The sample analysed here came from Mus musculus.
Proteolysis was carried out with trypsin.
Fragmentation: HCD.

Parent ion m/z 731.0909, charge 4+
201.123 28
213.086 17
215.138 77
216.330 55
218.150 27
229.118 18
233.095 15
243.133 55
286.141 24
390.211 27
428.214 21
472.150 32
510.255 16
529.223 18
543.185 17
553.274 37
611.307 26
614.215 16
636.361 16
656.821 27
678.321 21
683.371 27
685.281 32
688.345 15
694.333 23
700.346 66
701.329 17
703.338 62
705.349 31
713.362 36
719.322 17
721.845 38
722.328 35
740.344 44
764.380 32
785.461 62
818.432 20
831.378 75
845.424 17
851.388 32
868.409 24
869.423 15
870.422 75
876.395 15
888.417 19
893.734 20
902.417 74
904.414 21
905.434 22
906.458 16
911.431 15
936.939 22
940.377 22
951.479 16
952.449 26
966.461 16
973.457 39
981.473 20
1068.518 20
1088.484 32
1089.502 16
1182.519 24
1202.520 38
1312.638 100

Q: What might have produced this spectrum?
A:
* LEEM[Oxidation]GFKDTDPDSKPFSLQETYEAK (confidence 0.99)

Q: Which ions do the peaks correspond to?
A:
201.12 → y2-17
215.14 → a2
218.15 → y2
243.13 → b2
428.21 → int PDSK
510.26 → y4
611.31 → y5
656.82 → y11^2+
722.33 → y6-18
740.34 → y6
764.38 → y13^2+
851.39 → b7
868.41 → y7
870.42 → y15^2+
893.73 → y23^3+
902.42 → b8-64
981.47 → y8
1068.52 → y9
1182.52 → b10
1312.64 → y11

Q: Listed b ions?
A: b2, b7 and b10.